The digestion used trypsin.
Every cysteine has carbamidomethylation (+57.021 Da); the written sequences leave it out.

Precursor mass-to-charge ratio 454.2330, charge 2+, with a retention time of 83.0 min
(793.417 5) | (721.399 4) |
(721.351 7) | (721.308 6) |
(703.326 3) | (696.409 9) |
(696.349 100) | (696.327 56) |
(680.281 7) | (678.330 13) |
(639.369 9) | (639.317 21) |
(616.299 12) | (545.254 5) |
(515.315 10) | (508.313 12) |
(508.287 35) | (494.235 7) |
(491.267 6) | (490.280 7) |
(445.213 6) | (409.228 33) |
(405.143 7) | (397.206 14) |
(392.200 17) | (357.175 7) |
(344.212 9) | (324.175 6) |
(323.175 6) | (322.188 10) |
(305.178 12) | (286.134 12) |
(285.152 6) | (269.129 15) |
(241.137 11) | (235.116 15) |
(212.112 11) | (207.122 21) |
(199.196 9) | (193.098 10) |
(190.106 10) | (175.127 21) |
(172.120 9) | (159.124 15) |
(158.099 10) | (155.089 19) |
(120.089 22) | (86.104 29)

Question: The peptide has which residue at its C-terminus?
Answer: Arginine (R)

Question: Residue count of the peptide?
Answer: Residues: 9.

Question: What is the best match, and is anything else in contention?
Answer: GGPGMVSFR (secure, 99%)

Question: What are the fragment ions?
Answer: 322.19 is y2 +FR; 508.29 is y4 +VS; 696.35 is y6 +GM; 793.42 is y7 +P; 397.21 is y7++; 269.13 is b4; 392.20 is y3-NH3; 490.28 is y4-H2O; 491.27 is y4-NH3; 678.33 is y6-H2O; 445.21 is parent-H2O++

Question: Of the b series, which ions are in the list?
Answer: b4.

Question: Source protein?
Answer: GTPase Obg (obg, O25074, Helicobacter pylori), residues 15 to 23.

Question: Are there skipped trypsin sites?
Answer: Missed cleavages: none.